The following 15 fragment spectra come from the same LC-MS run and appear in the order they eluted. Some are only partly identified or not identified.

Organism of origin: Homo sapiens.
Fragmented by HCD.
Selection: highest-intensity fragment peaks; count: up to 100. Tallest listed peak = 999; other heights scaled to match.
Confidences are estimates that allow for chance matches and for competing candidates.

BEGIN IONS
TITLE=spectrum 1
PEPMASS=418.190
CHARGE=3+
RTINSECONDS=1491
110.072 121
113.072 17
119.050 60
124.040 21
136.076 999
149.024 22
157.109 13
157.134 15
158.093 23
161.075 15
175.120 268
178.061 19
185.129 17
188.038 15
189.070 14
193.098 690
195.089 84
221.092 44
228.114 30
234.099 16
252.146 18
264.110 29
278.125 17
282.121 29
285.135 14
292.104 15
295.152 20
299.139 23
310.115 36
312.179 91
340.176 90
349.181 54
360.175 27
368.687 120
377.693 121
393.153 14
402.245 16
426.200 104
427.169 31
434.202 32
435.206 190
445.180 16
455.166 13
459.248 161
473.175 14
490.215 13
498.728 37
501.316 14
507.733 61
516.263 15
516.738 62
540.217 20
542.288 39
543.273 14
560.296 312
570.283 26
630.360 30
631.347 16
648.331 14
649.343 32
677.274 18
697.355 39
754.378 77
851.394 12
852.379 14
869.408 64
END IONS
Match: GYYN[+0.9840]GHTFHR
Chance of being right: 0.99
Source protein: Peptidylprolyl isomerase domain and WD repeat-containing protein 1 (PPWD1, Q96BP3); Measured neutral mass: 1251.548 Da
Matched peaks: 110.072: Imm-H; 136.076: Imm-Y; 157.109: y(1)-H2O; 158.093: y(1)-NH3; 175.120: y(1); 193.098: a(2); 195.089: GH internal; 221.092: b(2); 285.135: FH internal; 295.152: y(2)-NH3; 310.115: N[+0.9840]GH internal; 312.179: y(2); 340.176: y(5)-H2O++; 349.181: y(5)++; 368.687: y(6)-H2O++; 377.693: y(6)++; 426.200: y(7)-H2O++; 435.206: y(7)++; 459.248: y(3); 507.733: y(8)-H2O++; 516.738: y(8)++; 542.288: y(4)-H2O; 543.273: y(4)-NH3; 560.296: y(4); 697.355: y(5); 754.378: y(6); 851.394: y(7)-H2O; 852.379: y(7)-NH3; 869.408: y(7)

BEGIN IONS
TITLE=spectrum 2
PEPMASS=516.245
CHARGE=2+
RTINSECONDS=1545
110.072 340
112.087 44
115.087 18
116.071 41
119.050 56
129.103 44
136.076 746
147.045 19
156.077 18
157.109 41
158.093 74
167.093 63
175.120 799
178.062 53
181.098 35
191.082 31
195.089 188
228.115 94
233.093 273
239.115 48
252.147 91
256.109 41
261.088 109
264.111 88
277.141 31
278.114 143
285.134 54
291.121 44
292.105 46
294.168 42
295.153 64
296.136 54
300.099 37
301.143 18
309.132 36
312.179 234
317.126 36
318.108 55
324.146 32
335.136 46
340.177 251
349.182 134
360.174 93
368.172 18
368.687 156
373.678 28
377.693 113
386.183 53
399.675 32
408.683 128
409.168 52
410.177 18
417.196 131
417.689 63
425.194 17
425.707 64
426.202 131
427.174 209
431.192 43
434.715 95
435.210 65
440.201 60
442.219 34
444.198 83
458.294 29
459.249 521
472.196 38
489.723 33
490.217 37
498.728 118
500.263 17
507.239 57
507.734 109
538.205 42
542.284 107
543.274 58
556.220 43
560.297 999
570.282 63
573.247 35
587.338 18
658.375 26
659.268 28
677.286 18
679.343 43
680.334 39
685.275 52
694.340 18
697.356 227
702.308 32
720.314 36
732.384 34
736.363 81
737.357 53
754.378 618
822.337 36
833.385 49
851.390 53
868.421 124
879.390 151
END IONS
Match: YNGHTFHR
Chance of being right: 0.99
Source protein: Peptidylprolyl isomerase domain and WD repeat-containing protein 1 (PPWD1, Q96BP3); Measured neutral mass: 1030.475 Da
Matched peaks: 110.072: Imm-H; 112.087: Imm-R-NH3; 136.076: Imm-Y; 157.109: y(1)-H2O; 158.093: y(1)-NH3; 167.093: GH-CO internal; 175.120: y(1); 195.089: GH internal; 239.115: HT internal; 261.088: b(2)-NH3; 278.114: b(2); 285.134: FH internal; 294.168: y(2)-H2O; 295.153: y(2)-NH3; 296.136: GHT internal; 309.132: NGH internal; 312.179: y(2); 317.126: b(3)-H2O; 318.108: b(3)-NH3; 335.136: b(3); 340.177: y(5)-H2O++; 349.182: y(5)++; 368.172: HTF-H2O internal; 368.687: y(6)-H2O++; 377.693: y(6)++; 386.183: HTF internal; 410.177: NGHT internal; 425.707: y(7)-H2O++; 426.202: y(7)-NH3++; 434.715: y(7)++; 442.219: y(3)-NH3; 444.198: a(4); 459.249: y(3); 472.196: b(4); 507.239: prec-H2O++; 507.734: prec-NH3++; 542.284: y(4)-H2O; 543.274: y(4)-NH3; 556.220: b(5)-NH3; 560.297: y(4); 573.247: b(5); 679.343: y(5)-H2O; 680.334: y(5)-NH3; 697.356: y(5); 702.308: b(6)-H2O; 720.314: b(6); 736.363: y(6)-H2O; 737.357: y(6)-NH3; 754.378: y(6); 851.390: y(7)-NH3; 868.421: y(7)

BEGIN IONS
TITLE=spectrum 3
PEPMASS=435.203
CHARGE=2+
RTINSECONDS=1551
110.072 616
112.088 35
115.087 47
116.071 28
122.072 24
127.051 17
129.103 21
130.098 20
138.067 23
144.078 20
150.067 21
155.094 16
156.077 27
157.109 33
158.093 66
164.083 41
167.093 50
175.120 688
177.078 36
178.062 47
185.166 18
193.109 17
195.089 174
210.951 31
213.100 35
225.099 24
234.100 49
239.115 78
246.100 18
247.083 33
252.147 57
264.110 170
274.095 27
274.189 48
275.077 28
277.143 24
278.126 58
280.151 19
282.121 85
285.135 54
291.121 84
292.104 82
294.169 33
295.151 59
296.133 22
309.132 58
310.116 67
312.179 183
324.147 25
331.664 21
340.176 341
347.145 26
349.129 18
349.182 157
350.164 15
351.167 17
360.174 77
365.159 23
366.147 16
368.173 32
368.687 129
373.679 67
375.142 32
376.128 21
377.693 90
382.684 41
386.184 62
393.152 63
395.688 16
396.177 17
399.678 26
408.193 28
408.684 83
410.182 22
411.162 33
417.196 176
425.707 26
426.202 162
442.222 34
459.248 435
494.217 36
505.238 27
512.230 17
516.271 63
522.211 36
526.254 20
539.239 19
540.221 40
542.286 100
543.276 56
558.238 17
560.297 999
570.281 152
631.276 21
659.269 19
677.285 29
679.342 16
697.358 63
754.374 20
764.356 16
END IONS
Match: N[+0.9840]GHTFHR
Chance of being right: 0.90
Source protein: Peptidylprolyl isomerase domain and WD repeat-containing protein 1 (PPWD1, Q96BP3); Measured neutral mass: 868.391 Da
Matched peaks: 110.072: Imm-H; 112.088: Imm-R-NH3; 157.109: y(1)-H2O; 158.093: y(1)-NH3; 167.093: GH-CO internal; 175.120: y(1); 195.089: GH internal; 239.115: HT internal; 282.121: a(3); 285.135: FH internal; 292.104: b(3)-H2O; 294.169: y(2)-H2O; 295.151: y(2)-NH3; 310.116: b(3); 312.179: y(2); 340.176: y(5)-H2O++; 349.182: y(5)++; 368.173: HTF-H2O internal; 368.687: y(6)-H2O++; 377.693: y(6)++; 386.184: HTF internal; 393.152: b(4)-H2O; 411.162: b(4); 426.202: prec-H2O++; 442.222: y(3)-NH3; 459.248: y(3); 540.221: b(5)-H2O; 542.286: y(4)-H2O; 558.238: b(5); 560.297: y(4); 677.285: b(6)-H2O; 679.342: y(5)-H2O; 697.358: y(5); 754.374: y(6)

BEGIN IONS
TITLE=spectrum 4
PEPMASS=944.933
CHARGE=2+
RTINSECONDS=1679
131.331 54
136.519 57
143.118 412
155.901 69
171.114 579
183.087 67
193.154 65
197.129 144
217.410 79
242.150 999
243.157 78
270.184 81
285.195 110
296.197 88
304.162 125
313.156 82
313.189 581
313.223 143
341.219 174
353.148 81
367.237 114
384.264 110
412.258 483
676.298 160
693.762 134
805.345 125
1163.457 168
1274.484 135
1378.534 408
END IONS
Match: AVAVAVSQENDEENEER
Chance of being right: 0.99
Source protein: Peptidylprolyl isomerase domain and WD repeat-containing protein 1 (PPWD1, Q96BP3); Measured neutral mass: 1887.851 Da
Matched peaks: 143.118: a(2); 171.114: b(2); 242.150: b(3); 270.184: VAV internal; 304.162: y(2); 313.223: a(4); 341.219: b(4); 384.264: a(5); 412.258: b(5); 676.298: y(5); 805.345: y(6); 1163.457: y(9); 1274.484: y(10)-NH3; 1378.534: y(11)

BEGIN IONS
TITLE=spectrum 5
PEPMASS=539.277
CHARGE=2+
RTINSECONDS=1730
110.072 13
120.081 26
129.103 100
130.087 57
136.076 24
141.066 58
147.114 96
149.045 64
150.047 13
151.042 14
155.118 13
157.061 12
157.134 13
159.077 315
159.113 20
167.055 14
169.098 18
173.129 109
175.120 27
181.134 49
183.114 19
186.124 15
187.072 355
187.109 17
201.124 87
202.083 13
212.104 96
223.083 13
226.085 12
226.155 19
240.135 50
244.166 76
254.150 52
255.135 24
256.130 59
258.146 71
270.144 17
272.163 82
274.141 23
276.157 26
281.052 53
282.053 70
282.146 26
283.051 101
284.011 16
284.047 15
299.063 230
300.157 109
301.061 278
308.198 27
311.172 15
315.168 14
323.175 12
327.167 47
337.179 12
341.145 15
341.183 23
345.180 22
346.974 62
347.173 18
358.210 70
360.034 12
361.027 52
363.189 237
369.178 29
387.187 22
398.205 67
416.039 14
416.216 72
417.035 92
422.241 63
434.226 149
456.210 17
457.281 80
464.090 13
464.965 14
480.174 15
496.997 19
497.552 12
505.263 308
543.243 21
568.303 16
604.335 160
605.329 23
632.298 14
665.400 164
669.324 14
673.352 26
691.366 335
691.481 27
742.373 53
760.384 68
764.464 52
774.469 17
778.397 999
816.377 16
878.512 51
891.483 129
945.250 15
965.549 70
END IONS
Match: DAISSVAASEK
Chance of being right: 0.99
Source protein: Peptidylprolyl isomerase domain and WD repeat-containing protein 1 (PPWD1, Q96BP3); Measured neutral mass: 1076.539 Da
Matched peaks: 129.103: y(1)-H2O; 130.087: y(1)-NH3; 147.114: y(1); 159.077: a(2); 159.113: SV-CO internal; 169.098: SV-H2O internal; 173.129: IS-CO internal; 183.114: IS-H2O internal; 187.072: b(2); 187.109: SV internal; 201.124: IS internal; 256.130: SSV-H2O internal; 258.146: y(2)-H2O; 272.163: a(3); 274.141: SSV internal; 276.157: y(2); 282.146: b(3)-H2O; 300.157: b(3); 337.179: y(7)-H2O++; 345.180: y(3)-H2O; 363.189: y(3); 369.178: b(4)-H2O; 387.187: b(4); 416.216: y(4)-H2O; 434.226: y(4); 456.210: b(5)-H2O; 505.263: y(5); 604.335: y(6); 673.352: y(7)-H2O; 691.366: y(7); 760.384: y(8)-H2O; 778.397: y(8); 891.483: y(9)

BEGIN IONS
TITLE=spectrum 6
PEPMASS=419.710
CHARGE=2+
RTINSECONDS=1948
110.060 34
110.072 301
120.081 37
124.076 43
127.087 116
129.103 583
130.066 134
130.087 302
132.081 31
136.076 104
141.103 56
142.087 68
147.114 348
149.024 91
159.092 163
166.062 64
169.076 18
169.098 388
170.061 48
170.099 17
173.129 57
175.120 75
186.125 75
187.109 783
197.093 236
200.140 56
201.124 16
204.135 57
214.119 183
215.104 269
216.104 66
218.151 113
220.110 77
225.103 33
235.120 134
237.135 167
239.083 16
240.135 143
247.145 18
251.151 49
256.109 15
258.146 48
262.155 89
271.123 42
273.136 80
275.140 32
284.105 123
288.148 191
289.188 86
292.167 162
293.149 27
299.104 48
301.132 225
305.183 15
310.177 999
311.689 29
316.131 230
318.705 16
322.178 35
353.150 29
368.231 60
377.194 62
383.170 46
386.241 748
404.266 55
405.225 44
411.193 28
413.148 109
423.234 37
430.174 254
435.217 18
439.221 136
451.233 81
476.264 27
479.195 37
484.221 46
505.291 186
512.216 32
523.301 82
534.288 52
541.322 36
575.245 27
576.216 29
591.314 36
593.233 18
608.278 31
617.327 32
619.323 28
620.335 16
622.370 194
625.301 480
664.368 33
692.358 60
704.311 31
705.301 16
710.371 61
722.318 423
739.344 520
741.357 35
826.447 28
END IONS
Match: VNWEYK
Chance of being right: 0.99
Source protein: Peptidylprolyl isomerase domain and WD repeat-containing protein 1 (PPWD1, Q96BP3); Measured neutral mass: 837.405 Da
Matched peaks: 129.103: y(1)-H2O; 130.087: y(1)-NH3; 136.076: Imm-Y; 147.114: y(1); 159.092: Imm-W; 186.125: a(2); 197.093: b(2)-NH3; 214.119: b(2); 292.167: y(2)-H2O; 293.149: y(2)-NH3; 310.177: y(2); 383.170: b(3)-NH3; 411.193: prec-NH3++; 430.174: NWE internal; 439.221: y(3); 479.195: WEY internal; 512.216: b(4)-NH3; 608.278: y(4)-NH3; 625.301: y(4); 722.318: y(5)-NH3; 739.344: y(5)

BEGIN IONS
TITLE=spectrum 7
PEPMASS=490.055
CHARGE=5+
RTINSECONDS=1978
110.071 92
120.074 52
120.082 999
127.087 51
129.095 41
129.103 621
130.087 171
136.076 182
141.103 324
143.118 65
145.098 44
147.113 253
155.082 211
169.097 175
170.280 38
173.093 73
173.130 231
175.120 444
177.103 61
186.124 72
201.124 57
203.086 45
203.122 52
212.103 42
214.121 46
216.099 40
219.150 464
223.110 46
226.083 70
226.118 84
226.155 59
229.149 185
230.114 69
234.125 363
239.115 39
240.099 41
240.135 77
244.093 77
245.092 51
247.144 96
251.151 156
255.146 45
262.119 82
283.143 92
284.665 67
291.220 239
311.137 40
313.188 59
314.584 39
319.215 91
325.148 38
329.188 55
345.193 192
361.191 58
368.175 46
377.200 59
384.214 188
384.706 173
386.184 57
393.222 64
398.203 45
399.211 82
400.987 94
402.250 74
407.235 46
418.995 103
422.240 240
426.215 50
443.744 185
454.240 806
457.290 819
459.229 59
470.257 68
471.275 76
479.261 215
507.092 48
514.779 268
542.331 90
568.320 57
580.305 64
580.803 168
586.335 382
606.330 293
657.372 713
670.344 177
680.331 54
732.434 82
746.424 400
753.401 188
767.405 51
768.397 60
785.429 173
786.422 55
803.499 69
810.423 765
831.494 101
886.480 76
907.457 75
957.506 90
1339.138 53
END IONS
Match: VFNEKPSKEEVMAATQAEGPKR
Chance of being right: 0.99
Source protein: Peptidylprolyl isomerase domain and WD repeat-containing protein 1 (PPWD1, Q96BP3); Measured neutral mass: 2445.239 Da
Matched peaks: 120.082: Imm-F; 175.120: y(1); 219.150: a(2); 229.149: y(4)++; 247.144: b(2); 284.665: y(5)-H2O++; 313.188: KPS internal; 329.188: y(6)++; 361.191: b(3); 384.214: y(7)-H2O++; 384.706: y(7)-NH3++; 393.222: y(7)++; 443.744: y(8)++; 457.290: y(4); 470.257: y(9)-H2O++; 479.261: y(9)++; 514.779: y(10)++; 568.320: y(5)-H2O; 580.305: y(11)++; 586.335: y(5); 657.372: y(6); 670.344: PSKEEV internal; 768.397: y(7)-NH3; 785.429: y(7); 886.480: y(8); 957.506: y(9)

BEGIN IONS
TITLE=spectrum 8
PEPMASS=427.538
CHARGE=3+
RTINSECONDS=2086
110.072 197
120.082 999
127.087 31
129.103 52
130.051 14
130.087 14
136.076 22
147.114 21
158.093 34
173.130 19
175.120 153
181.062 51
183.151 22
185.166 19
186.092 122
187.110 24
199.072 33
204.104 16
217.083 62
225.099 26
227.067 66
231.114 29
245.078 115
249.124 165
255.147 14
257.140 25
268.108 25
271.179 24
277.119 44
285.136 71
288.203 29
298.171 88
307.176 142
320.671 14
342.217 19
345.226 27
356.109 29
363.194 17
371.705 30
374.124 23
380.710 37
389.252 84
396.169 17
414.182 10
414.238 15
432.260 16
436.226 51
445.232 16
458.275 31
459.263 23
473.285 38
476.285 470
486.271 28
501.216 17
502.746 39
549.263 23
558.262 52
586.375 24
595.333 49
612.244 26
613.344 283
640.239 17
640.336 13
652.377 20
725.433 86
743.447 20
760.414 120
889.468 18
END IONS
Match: FEDEFHSTLR
Chance of being right: 0.99
Source protein: Peptidylprolyl isomerase domain and WD repeat-containing protein 1 (PPWD1, Q96BP3); Measured neutral mass: 1279.592 Da
Matched peaks: 110.072: Imm-H; 120.082: Imm-F; 158.093: y(1)-NH3; 175.120: y(1); 217.083: ED-CO internal; 225.099: HS internal; 227.067: ED-H2O internal; 245.078: ED internal; 249.124: a(2); 257.140: FH-CO internal; 271.179: y(2)-NH3; 277.119: b(2); 285.136: FH internal; 288.203: y(2); 298.171: y(5)-H2O++; 307.176: y(5)++; 356.109: EDE-H2O internal; 371.705: y(6)-H2O++; 374.124: EDE internal; 380.710: y(6)++; 389.252: y(3); 396.169: EFH-H2O internal; 414.182: EFH internal; 436.226: y(7)-H2O++; 445.232: y(7)++; 458.275: y(4)-H2O; 459.263: y(4)-NH3; 476.285: y(4); 502.746: y(8)++; 558.262: y(9)-H2O++; 595.333: y(5)-H2O; 613.344: y(5); 760.414: y(6)

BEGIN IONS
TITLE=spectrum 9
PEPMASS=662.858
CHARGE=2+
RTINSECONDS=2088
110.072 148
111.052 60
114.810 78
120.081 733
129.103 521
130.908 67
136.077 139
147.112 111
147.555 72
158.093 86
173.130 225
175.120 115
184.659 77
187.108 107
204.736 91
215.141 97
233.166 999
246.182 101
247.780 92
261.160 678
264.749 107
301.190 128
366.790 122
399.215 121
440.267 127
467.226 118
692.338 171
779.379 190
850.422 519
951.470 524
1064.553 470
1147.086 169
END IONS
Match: FIITASHDGHVK
Chance of being right: 0.99
Source protein: Peptidylprolyl isomerase domain and WD repeat-containing protein 1 (PPWD1, Q96BP3); Measured neutral mass: 1323.701 Da
Matched peaks: 110.072: Imm-H; 120.081: Imm-F; 129.103: y(1)-H2O; 147.112: y(1); 215.141: IT internal; 233.166: a(2); 246.182: y(2); 261.160: b(2); 440.267: y(4); 467.226: y(9)-H2O++; 692.338: y(6); 779.379: y(7); 850.422: y(8); 951.470: y(9); 1064.553: y(10)

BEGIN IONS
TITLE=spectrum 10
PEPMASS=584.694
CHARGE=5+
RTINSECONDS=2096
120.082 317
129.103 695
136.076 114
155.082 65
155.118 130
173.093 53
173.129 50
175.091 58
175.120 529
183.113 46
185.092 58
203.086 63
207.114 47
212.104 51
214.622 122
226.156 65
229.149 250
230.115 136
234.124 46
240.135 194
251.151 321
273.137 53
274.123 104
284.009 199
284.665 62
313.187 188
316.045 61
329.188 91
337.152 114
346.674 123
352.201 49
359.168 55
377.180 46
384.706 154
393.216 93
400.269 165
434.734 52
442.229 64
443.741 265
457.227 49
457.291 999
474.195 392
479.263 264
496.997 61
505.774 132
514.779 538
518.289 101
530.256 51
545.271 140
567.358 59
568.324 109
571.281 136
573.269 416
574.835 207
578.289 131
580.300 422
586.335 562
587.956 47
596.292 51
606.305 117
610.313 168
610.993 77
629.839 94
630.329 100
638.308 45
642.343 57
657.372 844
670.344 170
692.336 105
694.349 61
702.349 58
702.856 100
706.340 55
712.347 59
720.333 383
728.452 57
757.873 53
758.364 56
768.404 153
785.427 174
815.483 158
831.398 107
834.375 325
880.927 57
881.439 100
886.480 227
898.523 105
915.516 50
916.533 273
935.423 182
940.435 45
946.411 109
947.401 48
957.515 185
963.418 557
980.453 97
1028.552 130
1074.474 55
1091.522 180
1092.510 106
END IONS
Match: SDRDVFNEKPSKEEVMAATQAEGPKR
Chance of being right: 0.99
Source protein: Peptidylprolyl isomerase domain and WD repeat-containing protein 1 (PPWD1, Q96BP3); Measured neutral mass: 2918.434 Da
Matched peaks: 120.082: Imm-F; 155.082: GP internal; 173.093: AT internal; 175.091: MA-CO internal; 175.120: y(1); 185.092: PS internal; 203.086: MA internal; 212.104: TQ-H2O internal; 226.156: KP internal; 229.149: y(4)++; 230.115: TQ internal; 274.123: MAA internal; 284.665: y(5)-H2O++; 313.187: KPS internal; 329.188: y(6)++; 359.168: b(3); 384.706: y(7)-NH3++; 393.216: y(7)++; 400.269: y(3); 434.734: y(8)-H2O++; 442.229: EKPS internal; 443.741: y(8)++; 457.291: y(4); 474.195: b(4); 479.263: y(9)++; 505.774: y(10)-H2O++; 514.779: y(10)++; 545.271: a(5); 568.324: y(5)-H2O; 573.269: b(5); 580.300: y(11)++; 586.335: y(5); 610.313: y(17)+++; 629.839: y(12)++; 638.308: b(11)++; 657.372: y(6); 670.344: PSKEEV internal; 692.336: a(6); 694.349: y(13)++; 702.349: b(12)++; 712.347: b(19)+++; 720.333: b(6); 757.873: b(13)-H2O++; 758.364: b(13)-NH3++; 768.404: y(7)-NH3; 785.427: y(7); 831.398: b(14)++; 834.375: b(7); 880.927: b(15)++; 886.480: y(8); 935.423: a(8); 957.515: y(9); 963.418: b(8); 1028.552: y(10); 1074.474: b(9)-NH3; 1091.522: b(9)

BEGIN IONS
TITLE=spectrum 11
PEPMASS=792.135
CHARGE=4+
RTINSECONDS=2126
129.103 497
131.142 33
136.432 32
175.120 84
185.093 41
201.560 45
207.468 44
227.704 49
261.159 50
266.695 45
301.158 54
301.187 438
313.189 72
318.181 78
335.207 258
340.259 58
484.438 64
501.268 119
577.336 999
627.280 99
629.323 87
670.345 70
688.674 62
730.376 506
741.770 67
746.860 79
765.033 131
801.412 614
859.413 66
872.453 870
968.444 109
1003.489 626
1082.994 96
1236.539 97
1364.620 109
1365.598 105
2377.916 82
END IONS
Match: KSADSDRDVFN[+0.9840]EKPSKEEVMAATQAEGPK
Chance of being right: 0.75
Alternatives: KSADSDRDVFNEKPSKEEVMAATQAEGPK with an M+1 precursor - 0.15
A deamidated peptide is hard to tell from a heavier isotope of the unmodified one.
Source protein: Peptidylprolyl isomerase domain and WD repeat-containing protein 1 (PPWD1, Q96BP3); Measured neutral mass: 3164.511 Da
Matched peaks (top candidate): 129.103: y(1)-H2O; 185.093: PS internal; 301.187: y(3); 313.189: KPS internal; 501.268: y(5); 629.323: y(6); 670.345: PSKEEV internal; 730.376: y(7); 801.412: y(8); 872.453: y(9); 1003.489: y(10); 1236.539: b(11); 1365.598: b(12)

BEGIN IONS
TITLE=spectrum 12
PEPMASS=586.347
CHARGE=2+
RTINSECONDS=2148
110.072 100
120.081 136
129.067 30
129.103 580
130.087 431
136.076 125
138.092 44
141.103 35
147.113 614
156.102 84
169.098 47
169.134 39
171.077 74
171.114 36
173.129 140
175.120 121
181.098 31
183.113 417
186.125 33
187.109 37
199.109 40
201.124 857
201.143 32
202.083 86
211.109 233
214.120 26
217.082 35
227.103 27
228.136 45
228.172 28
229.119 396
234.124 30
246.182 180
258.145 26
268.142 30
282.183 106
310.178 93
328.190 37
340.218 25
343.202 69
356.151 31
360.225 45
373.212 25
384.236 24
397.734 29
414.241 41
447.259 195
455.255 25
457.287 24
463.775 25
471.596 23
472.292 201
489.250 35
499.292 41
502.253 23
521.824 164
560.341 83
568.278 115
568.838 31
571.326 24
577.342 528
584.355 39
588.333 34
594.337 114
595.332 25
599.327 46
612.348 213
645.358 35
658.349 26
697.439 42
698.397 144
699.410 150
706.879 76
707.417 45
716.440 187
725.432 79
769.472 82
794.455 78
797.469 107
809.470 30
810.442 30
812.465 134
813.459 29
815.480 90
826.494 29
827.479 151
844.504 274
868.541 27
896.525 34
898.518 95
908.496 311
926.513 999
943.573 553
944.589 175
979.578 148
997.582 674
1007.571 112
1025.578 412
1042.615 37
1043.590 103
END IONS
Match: EVVQRISNVK
Chance of being right: 0.99
Source protein: Peptidylprolyl isomerase domain and WD repeat-containing protein 1 (PPWD1, Q96BP3); Measured neutral mass: 1170.679 Da
Matched peaks: 129.103: y(1)-H2O; 130.087: y(1)-NH3; 147.113: y(1); 186.125: NV-CO internal; 201.124: a(2); 202.083: SN internal; 211.109: b(2)-H2O; 214.120: NV internal; 228.136: VQ internal; 228.172: y(2)-H2O; 229.119: b(2); 246.182: y(2); 310.178: b(3)-H2O; 328.190: b(3); 343.202: y(3)-NH3; 360.225: y(3); 384.236: VQR internal; 397.734: b(7)-H2O++; 414.241: y(7)-NH3++; 447.259: y(4); 463.775: y(8)-NH3++; 472.292: y(8)++; 521.824: y(9)++; 560.341: y(5); 577.342: prec-H2O++; 584.355: a(5); 594.337: b(5)-H2O; 612.348: b(5); 697.439: a(6); 699.410: y(6)-NH3; 707.417: b(6)-H2O; 716.440: y(6); 725.432: b(6); 794.455: b(7)-H2O; 812.465: b(7); 826.494: y(7)-H2O; 827.479: y(7)-NH3; 844.504: y(7); 898.518: a(8); 908.496: b(8)-H2O; 926.513: b(8); 943.573: y(8); 997.582: a(9); 1007.571: b(9)-H2O; 1025.578: b(9)

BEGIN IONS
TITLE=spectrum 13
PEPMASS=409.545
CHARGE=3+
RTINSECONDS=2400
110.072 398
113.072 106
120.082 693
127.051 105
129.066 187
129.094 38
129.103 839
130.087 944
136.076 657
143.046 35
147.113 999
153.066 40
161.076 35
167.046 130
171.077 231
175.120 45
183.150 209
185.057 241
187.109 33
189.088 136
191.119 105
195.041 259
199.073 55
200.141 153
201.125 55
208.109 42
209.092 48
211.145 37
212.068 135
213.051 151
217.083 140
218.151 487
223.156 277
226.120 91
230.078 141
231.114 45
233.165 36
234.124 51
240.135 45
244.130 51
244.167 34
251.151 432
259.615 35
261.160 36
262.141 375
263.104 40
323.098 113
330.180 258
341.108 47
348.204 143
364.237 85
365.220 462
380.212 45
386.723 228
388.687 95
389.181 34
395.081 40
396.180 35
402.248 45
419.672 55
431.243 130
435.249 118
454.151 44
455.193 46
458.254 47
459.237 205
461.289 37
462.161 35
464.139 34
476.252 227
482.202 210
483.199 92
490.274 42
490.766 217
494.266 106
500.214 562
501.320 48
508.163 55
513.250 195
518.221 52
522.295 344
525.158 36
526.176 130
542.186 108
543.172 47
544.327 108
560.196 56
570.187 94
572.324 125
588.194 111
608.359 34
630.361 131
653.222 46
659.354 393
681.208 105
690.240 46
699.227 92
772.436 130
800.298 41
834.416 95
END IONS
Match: DNQPLHIFDK
Chance of being right: 0.99
Source protein: Peptidylprolyl isomerase domain and WD repeat-containing protein 1 (PPWD1, Q96BP3); Measured neutral mass: 1225.613 Da
Matched peaks: 110.072: Imm-H; 120.082: Imm-F; 129.103: y(1)-H2O; 130.087: y(1)-NH3; 147.113: y(1); 212.068: b(2)-H2O; 213.051: b(2)-NH3; 230.078: b(2); 244.130: y(2)-H2O; 262.141: y(2); 330.180: y(5)++; 341.108: b(3)-NH3; 348.204: PLH internal; 364.237: LHI internal; 386.723: y(6)++; 435.249: y(7)++; 455.193: b(4); 461.289: PLHI internal; 490.274: y(8)-H2O++; 490.766: y(8)-NH3++; 513.250: HIFD internal; 522.295: y(4); 608.359: PLHIF internal; 659.354: y(5); 772.436: y(6)

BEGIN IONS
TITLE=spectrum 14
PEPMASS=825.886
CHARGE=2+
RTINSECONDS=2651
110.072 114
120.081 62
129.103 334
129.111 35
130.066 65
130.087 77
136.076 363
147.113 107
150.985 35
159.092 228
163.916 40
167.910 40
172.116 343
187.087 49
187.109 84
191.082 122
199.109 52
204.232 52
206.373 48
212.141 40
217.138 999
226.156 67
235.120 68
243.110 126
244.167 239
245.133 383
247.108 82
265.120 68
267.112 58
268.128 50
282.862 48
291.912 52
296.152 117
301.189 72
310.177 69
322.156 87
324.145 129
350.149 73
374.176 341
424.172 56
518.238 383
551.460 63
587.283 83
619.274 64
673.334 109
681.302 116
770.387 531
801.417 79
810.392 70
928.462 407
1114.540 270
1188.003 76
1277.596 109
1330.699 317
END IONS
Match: MIEYWTGPPHEYK
Chance of being right: 0.99
Source protein: Peptidylprolyl isomerase domain and WD repeat-containing protein 1 (PPWD1, Q96BP3); Measured neutral mass: 1649.757 Da
Matched peaks: 110.072: Imm-H; 129.103: y(1)-H2O; 130.087: y(1)-NH3; 136.076: Imm-Y; 147.113: y(1); 159.092: Imm-W; 217.138: a(2); 235.120: PH internal; 245.133: b(2); 267.112: HE internal; 310.177: y(2); 322.156: YW-CO internal; 350.149: YW internal; 374.176: b(3); 673.334: y(5); 770.387: y(6); 928.462: y(8); 1114.540: y(9); 1277.596: y(10)

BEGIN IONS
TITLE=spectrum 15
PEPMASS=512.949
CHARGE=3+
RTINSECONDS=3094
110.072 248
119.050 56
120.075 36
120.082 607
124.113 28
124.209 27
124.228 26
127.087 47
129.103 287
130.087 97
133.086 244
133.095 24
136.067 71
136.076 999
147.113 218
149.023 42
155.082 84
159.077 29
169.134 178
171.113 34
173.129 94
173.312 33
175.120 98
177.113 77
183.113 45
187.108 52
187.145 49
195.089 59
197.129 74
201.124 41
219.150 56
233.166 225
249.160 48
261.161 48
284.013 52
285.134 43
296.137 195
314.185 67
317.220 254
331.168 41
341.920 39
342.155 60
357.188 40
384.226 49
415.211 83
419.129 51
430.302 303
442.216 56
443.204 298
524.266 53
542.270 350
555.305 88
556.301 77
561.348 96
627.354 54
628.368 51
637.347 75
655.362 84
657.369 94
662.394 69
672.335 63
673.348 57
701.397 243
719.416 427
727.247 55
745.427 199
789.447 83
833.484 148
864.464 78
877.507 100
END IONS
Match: TGHFVLYGTMLGIK
Chance of being right: 0.99
Source protein: Peptidylprolyl isomerase domain and WD repeat-containing protein 1 (PPWD1, Q96BP3); Measured neutral mass: 1535.825 Da
Matched peaks: 110.072: Imm-H; 120.082: Imm-F; 129.103: y(1)-H2O; 130.087: y(1)-NH3; 136.076: Imm-Y; 147.113: y(1); 159.077: b(2); 171.113: LG internal; 195.089: GH internal; 285.134: HF internal; 296.137: b(3); 317.220: y(3); 342.155: GHF internal; 415.211: a(4); 430.302: y(4); 443.204: b(4); 524.266: b(5)-H2O; 542.270: b(5); 561.348: y(5); 637.347: b(6)-H2O; 655.362: b(6); 662.394: y(6); 719.416: y(7); 864.464: y(8)-H2O